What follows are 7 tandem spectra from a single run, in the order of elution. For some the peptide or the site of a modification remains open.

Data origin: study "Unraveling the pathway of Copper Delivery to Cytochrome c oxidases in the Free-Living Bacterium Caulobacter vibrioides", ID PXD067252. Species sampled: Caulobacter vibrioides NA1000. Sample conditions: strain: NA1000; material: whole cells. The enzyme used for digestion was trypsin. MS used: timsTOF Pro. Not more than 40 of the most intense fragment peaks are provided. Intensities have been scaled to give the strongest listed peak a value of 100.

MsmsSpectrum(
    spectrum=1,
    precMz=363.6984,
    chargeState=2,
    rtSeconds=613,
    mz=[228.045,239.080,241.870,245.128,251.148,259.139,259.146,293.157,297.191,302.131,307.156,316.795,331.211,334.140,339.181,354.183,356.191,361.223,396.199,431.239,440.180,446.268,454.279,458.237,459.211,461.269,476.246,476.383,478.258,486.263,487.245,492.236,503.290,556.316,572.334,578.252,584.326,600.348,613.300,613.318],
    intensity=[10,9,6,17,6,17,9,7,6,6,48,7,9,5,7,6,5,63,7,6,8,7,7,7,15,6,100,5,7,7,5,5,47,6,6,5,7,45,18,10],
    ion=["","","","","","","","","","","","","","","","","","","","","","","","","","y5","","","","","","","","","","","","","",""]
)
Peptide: AHGGAVKS
Assignment confidence: 50%
Could also be: another sequence or form (50%)
Measured neutral mass: 725.382 Da

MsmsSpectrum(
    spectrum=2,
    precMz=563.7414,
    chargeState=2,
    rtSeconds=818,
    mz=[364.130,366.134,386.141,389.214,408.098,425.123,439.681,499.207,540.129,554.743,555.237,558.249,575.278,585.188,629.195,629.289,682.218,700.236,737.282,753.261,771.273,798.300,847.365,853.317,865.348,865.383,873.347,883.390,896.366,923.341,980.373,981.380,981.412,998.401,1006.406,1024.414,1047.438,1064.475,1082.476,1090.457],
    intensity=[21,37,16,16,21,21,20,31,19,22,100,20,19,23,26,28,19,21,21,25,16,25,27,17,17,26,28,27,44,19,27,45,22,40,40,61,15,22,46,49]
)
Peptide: no peptide assigned
Measured neutral mass: 1125.468 Da

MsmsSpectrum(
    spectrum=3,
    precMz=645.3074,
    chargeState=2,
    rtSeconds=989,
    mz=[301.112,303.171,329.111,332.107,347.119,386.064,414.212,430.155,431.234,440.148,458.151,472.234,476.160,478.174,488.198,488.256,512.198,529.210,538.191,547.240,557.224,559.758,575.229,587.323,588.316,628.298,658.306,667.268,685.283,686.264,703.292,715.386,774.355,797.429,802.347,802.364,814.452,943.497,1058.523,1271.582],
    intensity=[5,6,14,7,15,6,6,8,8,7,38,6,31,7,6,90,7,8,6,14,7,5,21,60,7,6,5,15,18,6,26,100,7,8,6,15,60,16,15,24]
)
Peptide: not identified
Measured neutral mass: 1288.600 Da

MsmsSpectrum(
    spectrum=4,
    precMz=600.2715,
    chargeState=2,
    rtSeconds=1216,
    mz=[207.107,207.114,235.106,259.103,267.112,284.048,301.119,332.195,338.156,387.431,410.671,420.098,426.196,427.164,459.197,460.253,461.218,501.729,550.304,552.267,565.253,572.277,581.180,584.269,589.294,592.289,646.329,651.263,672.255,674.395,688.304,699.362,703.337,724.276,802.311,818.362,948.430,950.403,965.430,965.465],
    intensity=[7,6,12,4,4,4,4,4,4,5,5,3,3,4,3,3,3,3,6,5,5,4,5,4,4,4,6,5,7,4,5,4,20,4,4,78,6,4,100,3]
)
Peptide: no reliable match
Measured neutral mass: 1198.528 Da

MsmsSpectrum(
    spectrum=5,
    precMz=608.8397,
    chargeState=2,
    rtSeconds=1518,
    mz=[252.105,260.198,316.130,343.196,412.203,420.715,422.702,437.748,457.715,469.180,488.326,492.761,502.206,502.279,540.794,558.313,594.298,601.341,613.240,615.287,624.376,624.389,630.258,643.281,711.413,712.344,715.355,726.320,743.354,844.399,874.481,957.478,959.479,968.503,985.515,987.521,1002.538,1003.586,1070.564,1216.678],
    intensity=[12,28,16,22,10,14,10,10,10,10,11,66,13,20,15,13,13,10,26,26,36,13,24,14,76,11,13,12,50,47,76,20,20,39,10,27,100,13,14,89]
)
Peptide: no confident match
Measured neutral mass: 1215.665 Da

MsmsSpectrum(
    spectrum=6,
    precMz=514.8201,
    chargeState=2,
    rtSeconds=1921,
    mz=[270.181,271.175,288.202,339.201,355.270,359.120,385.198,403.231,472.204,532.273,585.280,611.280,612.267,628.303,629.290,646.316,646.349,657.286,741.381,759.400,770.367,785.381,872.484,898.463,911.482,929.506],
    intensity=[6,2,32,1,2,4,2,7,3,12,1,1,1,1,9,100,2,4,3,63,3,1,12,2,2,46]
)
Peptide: unknown
Measured neutral mass: 1027.626 Da
Some peaks fit a peptide that may have been co-isolated: VGLINEDIR/2 at m/z 514.79, with b3 (270.181), y2 (288.202), y3 (403.231), y4 (532.273), y5 (646.316), b7 (741.381), y6 (759.400), y7 (872.484), y8 (929.506)

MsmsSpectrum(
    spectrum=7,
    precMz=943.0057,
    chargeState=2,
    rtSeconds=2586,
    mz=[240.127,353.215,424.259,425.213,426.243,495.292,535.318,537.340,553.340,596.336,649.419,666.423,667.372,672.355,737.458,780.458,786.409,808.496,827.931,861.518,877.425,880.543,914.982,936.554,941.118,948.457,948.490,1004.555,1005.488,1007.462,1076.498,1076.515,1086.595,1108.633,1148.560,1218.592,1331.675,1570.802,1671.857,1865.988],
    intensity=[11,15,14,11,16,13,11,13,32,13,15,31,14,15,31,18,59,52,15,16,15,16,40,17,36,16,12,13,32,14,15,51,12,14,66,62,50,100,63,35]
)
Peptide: unassigned
Measured neutral mass: 1883.997 Da
Some peaks fit a peptide that may have been co-isolated: LVTPAALAAAGATNAVDAMR/2 at m/z 942.50, with b7 (666.423), b8 (737.458), b9 (808.496), y8 (877.425), b11 (936.554), y9 (948.457), y11 (1076.515), b13 (1108.633), y13 (1218.592), y14 (1331.675), y17 (1570.802), y18 (1671.857)